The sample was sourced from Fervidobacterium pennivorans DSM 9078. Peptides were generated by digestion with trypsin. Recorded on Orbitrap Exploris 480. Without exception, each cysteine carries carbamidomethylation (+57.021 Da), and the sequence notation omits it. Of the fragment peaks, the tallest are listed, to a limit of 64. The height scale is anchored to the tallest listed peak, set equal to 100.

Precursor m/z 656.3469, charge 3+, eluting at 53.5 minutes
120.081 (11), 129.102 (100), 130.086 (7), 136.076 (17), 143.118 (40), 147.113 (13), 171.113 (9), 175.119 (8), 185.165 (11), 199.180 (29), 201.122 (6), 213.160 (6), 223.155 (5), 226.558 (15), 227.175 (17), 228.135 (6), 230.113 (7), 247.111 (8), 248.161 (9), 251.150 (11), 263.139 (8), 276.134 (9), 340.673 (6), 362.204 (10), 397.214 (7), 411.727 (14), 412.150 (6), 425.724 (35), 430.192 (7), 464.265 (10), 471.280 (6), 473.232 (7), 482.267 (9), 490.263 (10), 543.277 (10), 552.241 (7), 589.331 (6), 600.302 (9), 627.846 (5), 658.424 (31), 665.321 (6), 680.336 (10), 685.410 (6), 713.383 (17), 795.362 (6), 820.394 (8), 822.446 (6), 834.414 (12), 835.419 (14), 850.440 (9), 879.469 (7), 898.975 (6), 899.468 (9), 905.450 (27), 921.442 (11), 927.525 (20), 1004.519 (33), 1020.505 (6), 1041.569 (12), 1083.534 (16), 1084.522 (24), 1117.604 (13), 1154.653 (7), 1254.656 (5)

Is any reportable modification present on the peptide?
No modifications to list.

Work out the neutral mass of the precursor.
The calculation (m/z − 1.00728) × 3 returns 1966.019 Da.

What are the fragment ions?
- y1-H2O, 129.10
- y1-NH3, 130.09
- a2, 143.12
- y1, 147.11
- b2, 171.11
- y2, 248.16
- y3, 362.20
- b8^2, 425.72
- internal-KGED, 430.19
- y4-NH3, 473.23
- b9^2, 482.27
- y4, 490.26
- y5, 589.33
- b6, 600.30
- b7, 713.38
- a8, 822.45
- y7, 834.41
- b8, 850.44
- y16^2, 898.98
- y8, 905.45
- y9, 1004.52
- y10, 1117.60
- y11, 1254.66

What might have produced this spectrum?
GIKGEDIHIVANMVQNTK
Confidence: 90%

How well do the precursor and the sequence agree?
theoretical_mz=656.3508; error=-6.0 ppm.

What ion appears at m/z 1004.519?
The signal at m/z 1004.519 corresponds to y9, namely the last 9 residues (VANMVQNTK), charge 1+.